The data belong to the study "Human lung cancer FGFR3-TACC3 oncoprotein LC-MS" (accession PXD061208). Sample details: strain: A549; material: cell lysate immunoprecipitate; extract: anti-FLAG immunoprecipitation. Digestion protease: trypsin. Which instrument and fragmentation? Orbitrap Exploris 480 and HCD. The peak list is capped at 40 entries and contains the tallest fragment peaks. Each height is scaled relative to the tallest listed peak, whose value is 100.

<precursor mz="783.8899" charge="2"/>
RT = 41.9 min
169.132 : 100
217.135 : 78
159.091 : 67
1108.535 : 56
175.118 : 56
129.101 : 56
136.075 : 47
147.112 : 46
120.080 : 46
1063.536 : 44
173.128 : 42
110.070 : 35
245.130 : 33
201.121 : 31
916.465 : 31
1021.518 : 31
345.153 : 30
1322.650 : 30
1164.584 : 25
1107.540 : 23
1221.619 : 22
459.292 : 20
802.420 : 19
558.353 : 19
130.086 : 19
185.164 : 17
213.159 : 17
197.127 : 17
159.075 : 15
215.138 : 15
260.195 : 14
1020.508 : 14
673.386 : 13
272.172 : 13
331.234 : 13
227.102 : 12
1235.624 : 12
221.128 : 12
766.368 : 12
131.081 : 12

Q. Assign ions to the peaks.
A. 147.112 -> y(1) +K | 260.195 -> y(2) +L | 331.234 -> y(3) +A | 459.292 -> y(4) +Q | 558.353 -> y(5) +V | 673.386 -> y(6) +D | 802.420 -> y(7) +E | 916.465 -> y(8) +N | 1063.536 -> y(9) +F | 1164.584 -> y(10) +T | 1235.624 -> y(11) +A | 1322.650 -> y(12) +S | 245.130 -> b(2) +LM | 129.101 -> y(1)-H2O | 130.086 -> y(1)-NH3 | 217.135 -> a(2) | 120.080 -> imm F

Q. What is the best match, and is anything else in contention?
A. LMSATFNEDVQALK (99%)

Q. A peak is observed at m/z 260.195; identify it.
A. mz=260.195; ion=y(2); description=the last 2 residues (LK), charge 1+

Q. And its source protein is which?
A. Probable ATP-dependent RNA helicase DDX56 (DDX56, Q9NY93), residues 195 to 208.

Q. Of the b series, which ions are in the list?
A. b2.